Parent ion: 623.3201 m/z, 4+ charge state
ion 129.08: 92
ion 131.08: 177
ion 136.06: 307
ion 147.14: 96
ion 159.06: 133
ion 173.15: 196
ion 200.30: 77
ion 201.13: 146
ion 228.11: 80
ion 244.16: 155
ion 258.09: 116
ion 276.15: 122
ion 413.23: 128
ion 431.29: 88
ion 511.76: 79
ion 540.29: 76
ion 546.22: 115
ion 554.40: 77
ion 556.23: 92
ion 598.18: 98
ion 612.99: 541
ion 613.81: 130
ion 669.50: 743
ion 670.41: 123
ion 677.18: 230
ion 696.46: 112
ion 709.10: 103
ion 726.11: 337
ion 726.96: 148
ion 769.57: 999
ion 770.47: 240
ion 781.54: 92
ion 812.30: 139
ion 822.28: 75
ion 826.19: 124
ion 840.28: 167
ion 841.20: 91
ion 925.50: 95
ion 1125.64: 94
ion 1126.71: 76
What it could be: {"MPCTEDYLSLILNRLCVLHEK": 0.99}
Calculated mass: 2489.2481 Da
Matched intensity: 64%
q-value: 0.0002
Labelled peaks: 769.57 -> y13²⁺; 669.50 -> y11²⁺; 612.99 -> y10²⁺; 726.11 -> y12²⁺; 136.06 -> Y immonium; 677.18 -> b6; 840.28 -> b7; 201.13 -> a2; 812.30 -> a7; 413.23 -> y3; 826.19 -> y14²⁺; 276.15 -> y2; 258.09 -> y2-H2O; 147.14 -> y1; 129.08 -> y1-H2O; 556.23 -> y9²⁺; 841.20 -> b7 isotope; 822.28 -> b7-H2O

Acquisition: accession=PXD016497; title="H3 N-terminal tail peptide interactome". Sampled organism(s): Xenopus laevis. Enzymatic digestion was performed using trypsin. Instrument: Orbitrap Fusion, HCD. The fragment scans are low resolution (about ±0.5 m/z).